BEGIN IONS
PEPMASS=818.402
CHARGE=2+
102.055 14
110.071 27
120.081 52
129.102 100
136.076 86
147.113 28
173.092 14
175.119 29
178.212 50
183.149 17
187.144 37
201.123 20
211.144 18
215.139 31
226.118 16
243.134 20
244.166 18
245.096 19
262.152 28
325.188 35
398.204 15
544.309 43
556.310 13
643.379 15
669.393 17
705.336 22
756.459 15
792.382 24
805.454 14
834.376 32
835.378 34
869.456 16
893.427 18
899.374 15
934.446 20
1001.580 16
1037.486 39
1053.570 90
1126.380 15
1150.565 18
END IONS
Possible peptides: no peptide assigned

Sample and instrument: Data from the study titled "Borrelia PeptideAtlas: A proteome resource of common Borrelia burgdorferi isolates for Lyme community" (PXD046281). Organism(s): Borreliella burgdorferi. Sample conditions: run type: fraction series; strain: B31-5A4; extract: total proteome, high pH reversed-phase fractionation; fraction: fraction 14.